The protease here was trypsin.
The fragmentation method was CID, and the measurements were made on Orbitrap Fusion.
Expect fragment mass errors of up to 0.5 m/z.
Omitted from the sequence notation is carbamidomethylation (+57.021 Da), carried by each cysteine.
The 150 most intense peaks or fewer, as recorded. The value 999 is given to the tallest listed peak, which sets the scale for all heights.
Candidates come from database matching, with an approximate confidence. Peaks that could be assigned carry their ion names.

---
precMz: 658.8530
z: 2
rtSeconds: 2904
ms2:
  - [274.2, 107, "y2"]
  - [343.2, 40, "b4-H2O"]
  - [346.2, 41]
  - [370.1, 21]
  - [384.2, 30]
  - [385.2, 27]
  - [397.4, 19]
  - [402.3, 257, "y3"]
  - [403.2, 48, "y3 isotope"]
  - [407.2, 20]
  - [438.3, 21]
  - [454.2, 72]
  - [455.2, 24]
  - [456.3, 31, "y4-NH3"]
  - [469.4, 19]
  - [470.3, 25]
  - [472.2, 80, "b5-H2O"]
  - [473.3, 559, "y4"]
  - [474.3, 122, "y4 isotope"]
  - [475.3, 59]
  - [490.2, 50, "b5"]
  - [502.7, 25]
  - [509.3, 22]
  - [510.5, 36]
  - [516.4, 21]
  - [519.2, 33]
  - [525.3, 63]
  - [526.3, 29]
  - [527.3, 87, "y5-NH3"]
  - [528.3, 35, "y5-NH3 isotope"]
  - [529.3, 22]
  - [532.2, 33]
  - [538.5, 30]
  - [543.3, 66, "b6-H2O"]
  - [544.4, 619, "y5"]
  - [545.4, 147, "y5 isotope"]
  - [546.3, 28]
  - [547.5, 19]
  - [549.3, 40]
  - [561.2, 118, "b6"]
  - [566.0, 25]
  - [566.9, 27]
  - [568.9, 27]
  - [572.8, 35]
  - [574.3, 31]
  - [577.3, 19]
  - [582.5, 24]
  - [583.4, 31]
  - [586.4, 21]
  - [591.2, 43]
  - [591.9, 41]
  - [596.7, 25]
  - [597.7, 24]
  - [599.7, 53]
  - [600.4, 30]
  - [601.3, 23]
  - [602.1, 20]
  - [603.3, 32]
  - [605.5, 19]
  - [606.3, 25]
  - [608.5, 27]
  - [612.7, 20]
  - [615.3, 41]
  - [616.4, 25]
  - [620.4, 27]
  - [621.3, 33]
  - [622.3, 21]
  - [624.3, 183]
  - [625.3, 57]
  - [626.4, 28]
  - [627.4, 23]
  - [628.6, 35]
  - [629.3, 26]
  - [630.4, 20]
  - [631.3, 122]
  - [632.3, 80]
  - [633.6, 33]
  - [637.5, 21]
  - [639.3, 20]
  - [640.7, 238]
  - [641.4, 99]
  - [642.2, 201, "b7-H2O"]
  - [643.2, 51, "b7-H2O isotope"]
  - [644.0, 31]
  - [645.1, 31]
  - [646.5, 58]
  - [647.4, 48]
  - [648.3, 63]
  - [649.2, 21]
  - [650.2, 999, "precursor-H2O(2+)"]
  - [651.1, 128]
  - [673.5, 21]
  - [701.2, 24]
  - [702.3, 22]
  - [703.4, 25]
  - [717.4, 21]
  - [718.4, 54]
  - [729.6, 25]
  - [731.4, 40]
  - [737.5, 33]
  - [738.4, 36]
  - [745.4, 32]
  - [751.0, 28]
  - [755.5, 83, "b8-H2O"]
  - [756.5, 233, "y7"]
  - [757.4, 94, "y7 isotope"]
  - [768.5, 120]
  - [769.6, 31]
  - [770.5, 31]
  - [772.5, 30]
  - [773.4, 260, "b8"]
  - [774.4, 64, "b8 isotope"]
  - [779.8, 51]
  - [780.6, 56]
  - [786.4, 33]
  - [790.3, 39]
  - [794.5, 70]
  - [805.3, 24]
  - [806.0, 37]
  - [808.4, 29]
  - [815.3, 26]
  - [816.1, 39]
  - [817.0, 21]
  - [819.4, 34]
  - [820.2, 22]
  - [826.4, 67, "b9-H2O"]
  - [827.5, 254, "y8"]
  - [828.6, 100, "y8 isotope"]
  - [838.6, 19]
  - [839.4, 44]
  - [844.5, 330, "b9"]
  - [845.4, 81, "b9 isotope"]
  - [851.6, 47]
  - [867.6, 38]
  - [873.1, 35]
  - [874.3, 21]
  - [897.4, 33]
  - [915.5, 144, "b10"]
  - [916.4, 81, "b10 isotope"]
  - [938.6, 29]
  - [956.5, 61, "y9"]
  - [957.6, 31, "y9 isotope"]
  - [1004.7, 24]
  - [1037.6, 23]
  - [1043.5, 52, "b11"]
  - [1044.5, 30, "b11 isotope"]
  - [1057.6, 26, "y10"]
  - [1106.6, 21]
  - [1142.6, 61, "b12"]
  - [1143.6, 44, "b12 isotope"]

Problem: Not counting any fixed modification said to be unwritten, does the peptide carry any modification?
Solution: No, there is none to report.

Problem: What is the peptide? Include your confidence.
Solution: DGSTEAVIAAQVR
Assignment confidence: firm, 99%
Other candidates: nothing close

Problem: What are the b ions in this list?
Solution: b5, b6, b8, b9, b10, b11 and b12.

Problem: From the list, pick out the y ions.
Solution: y2, y3, y4, y5, y7, y8, y9 and y10.

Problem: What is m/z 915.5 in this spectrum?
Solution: Ion b10 is the peak at m/z 915.5: the first 10 residues (DGSTEAVIAA), charge 1+.